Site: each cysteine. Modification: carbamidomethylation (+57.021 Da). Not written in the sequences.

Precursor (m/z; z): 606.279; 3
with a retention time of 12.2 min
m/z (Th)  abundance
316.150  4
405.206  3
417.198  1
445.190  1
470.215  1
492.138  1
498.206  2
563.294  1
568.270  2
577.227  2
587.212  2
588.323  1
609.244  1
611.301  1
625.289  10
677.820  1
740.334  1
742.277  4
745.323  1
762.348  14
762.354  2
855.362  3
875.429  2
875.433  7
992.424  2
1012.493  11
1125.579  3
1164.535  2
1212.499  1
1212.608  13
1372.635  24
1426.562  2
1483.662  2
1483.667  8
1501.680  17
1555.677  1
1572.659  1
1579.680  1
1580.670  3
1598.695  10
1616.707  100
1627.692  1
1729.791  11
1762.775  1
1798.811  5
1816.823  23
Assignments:
* 405.206 = y3
* 568.270 = y4
* 625.289 = y5
* 762.354 = y6
* 875.433 = y7
* 1012.493 = y8
* 1125.579 = y9
* 563.294 = y9^2
* 1212.608 = y10
* 1372.635 = y11
* 1501.680 = y12
* 1616.707 = y13
* 1729.791 = y14
* 316.150 = b3
* 445.190 = b4
* 745.323 = y6-NH3
* 677.820 = y11-H2O^2
* 1483.667 = y12-H2O
* 1598.695 = y13-H2O
* 587.212 = b5-H2O
* 417.198 = a4
* 1816.823 = precursor
* 492.138 = internal DECS
Best hit: SLDECSLHLHGYTER (0.99)
Modified residues: only the fixed ones | Molecular formula: C76H117N23O27S | Calculated monoisotopic mass: 1815.8210 Da | Bond coverage: 12 of 14 | Taxon: Saccharomyces cerevisiae

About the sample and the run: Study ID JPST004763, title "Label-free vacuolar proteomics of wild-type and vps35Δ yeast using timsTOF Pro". Sample: Saccharomyces cerevisiae. Vacuoles were isolated from wild-type and vps35 deletion Saccharomyces cerevisiae grown to stationary phase and analysed by label-free proteomics. The aim was to identify retromer cargoes that accumulate in vacuoles when the retromer subunit Vps35 is missing. Experimental condition: strain: BY4741; material: isolated vacuoles; genotype: vps35 deletion; time: stationary phase. Proteolysis was carried out with trypsin. MS/MS acquired on timsTOF Pro.